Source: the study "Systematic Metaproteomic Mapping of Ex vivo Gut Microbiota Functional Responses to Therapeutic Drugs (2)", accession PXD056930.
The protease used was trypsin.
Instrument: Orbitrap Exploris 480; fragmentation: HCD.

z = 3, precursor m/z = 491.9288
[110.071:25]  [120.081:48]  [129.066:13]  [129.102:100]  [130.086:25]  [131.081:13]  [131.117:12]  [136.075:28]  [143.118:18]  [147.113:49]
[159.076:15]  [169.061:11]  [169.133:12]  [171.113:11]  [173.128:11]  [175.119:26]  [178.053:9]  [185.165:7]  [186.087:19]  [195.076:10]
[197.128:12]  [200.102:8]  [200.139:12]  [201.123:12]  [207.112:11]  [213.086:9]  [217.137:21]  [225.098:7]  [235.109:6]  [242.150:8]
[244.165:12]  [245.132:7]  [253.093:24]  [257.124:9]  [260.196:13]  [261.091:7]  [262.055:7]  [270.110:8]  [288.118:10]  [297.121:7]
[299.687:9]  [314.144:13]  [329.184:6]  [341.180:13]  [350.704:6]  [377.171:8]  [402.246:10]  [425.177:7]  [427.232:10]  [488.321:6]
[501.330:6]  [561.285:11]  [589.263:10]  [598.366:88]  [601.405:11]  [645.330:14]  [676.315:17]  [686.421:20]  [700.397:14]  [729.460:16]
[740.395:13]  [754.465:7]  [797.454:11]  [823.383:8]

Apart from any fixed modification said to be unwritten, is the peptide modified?
No modifications to list.

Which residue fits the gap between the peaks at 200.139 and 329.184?
It works out to 129.045, which fits glutamate (E) (residue mass 129.043).

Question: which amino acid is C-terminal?
Lysine [K].

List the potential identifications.
AKEMEAQGQQLIK (prob. 99%)

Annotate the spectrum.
[(129.102, "y_1-H2O"), (130.086, "y_1-NH3"), (147.113, "y_1"), (200.139, "b_2"), (260.196, "y_2"), (329.184, "b_3"), (589.263, "b_5"), (686.421, "y_6"), (797.454, "y_7-NH3")]

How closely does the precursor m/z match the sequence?
We calculate m/z 491.9292, so the error is -0.8 ppm.